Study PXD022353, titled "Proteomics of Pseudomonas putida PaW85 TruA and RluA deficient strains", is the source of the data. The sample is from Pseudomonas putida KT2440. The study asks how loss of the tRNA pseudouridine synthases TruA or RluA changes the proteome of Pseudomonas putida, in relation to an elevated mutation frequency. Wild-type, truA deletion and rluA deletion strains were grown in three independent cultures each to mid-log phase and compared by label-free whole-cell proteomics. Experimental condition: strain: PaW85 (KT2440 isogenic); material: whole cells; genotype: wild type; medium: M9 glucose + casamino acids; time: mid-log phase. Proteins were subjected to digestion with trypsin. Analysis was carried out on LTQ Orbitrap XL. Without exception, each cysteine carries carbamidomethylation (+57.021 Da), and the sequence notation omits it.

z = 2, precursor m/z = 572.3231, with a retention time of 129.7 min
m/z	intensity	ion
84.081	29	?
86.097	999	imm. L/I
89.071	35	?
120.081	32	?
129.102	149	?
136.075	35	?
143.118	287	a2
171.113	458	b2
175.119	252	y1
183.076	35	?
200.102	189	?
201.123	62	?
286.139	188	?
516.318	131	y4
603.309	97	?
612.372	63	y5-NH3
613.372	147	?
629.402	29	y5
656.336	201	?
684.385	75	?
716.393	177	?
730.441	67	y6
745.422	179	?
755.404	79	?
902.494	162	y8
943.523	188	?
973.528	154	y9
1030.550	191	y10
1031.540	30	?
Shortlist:
1. LGAGDTLLIDR - 99%
Modified residues: none
Chemical formula: C49H86N14O17
Mass error: +1.8 ppm
Protein match: ferredoxin--NADP(+) reductase (fpr-II, Q88E22)
Organism: Pseudomonas putida
Measured neutral mass: 1142.632 Da
Order not fixed by the main ion series: G4-D5, L8-D10